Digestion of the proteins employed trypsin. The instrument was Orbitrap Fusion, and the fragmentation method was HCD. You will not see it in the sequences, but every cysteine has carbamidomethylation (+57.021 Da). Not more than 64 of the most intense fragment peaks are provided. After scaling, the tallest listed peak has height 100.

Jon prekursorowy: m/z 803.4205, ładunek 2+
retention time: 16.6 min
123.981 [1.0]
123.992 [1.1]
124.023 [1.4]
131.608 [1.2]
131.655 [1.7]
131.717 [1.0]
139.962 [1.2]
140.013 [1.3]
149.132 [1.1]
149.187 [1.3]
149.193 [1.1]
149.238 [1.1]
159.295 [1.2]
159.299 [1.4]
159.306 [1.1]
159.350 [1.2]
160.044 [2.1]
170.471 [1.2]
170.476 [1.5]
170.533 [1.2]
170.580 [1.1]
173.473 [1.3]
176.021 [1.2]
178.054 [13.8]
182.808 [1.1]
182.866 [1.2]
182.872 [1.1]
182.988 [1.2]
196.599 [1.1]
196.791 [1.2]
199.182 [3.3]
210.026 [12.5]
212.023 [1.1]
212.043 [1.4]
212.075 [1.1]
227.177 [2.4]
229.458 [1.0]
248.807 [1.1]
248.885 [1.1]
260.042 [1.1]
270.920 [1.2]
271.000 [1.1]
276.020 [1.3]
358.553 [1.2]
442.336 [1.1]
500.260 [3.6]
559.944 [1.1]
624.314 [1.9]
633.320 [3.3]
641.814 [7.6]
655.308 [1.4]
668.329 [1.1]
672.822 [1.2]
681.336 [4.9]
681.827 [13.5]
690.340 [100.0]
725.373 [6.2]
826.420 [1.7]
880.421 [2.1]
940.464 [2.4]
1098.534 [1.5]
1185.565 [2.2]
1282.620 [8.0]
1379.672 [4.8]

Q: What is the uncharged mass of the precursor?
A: 1604.826 Da [(m/z − 1.00728) × 2].

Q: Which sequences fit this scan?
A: ILPPSSANTPQPNRN
Confidence: 99%

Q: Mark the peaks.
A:
500.260 → y4
725.373 → y6
826.420 → y7
940.464 → y8
1098.534 → y10
1185.565 → y11
1282.620 → y12
641.814 → y12^2
1379.672 → y13
690.340 → y13^2
227.177 → b2
681.336 → y13-18^2
681.827 → y13-17^2
199.182 → a2

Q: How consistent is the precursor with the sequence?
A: theoretical_mz=803.4208; error=-0.4 ppm.